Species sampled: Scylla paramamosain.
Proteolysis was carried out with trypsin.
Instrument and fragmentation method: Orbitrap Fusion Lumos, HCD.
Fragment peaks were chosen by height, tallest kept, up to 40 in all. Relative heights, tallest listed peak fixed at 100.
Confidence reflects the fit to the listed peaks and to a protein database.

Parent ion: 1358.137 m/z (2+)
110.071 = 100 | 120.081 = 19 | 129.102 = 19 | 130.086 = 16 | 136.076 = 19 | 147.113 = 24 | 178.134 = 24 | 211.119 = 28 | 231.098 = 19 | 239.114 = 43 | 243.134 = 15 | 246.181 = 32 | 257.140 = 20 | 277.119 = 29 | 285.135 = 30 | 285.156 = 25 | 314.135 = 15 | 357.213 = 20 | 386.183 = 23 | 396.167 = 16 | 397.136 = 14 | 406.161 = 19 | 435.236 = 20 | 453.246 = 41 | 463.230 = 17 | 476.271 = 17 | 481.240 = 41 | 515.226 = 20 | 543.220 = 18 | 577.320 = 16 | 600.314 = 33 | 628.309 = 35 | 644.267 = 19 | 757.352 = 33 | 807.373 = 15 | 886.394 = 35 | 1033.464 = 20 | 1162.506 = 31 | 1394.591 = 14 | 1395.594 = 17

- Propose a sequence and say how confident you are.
  LETHFEEFEYSLVNAVDDTTEVK
How sure: very strong, 99%

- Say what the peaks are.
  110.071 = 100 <Imm-H> | 120.081 = 19 <Imm-F> | 129.102 = 19 <y1-H2O> | 130.086 = 16 <y1-NH3> | 136.076 = 19 <Imm-Y> | 147.113 = 24 <y1> | 178.134 = 24 <?> | 211.119 = 28 <int. TH-CO> | 231.098 = 19 <int. ET> | 239.114 = 43 <int. TH> | 243.134 = 15 <b2> | 246.181 = 32 <y2> | 257.140 = 20 <int. HF-CO> | 277.119 = 29 <int. FE> | 285.135 = 30 <int. HF> | 285.156 = 25 <int. VNA> | 314.135 = 15 <?> | 357.213 = 20 <y3-H2O> | 386.183 = 23 <int. THF> | 396.167 = 16 <?> | 397.136 = 14 <?> | 406.161 = 19 <int. FEE> | 435.236 = 20 <?> | 453.246 = 41 <a4> | 463.230 = 17 <b4-H2O> | 476.271 = 17 <y4> | 481.240 = 41 <b4> | 515.226 = 20 <int. ETHF> | 543.220 = 18 <int. HFEE> | 577.320 = 16 <y5> | 600.314 = 33 <a5> | 628.309 = 35 <b5> | 644.267 = 19 <?> | 757.352 = 33 <b6> | 807.373 = 15 <y7> | 886.394 = 35 <b7> | 1033.464 = 20 <b8> | 1162.506 = 31 <b9> | 1394.591 = 14 <b11-H2O> | 1395.594 = 17 <b11-H2O 13C>

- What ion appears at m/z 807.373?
  The m/z 807.373 peak is y7, meaning the last 7 residues (DDTTEVK), charge 1+.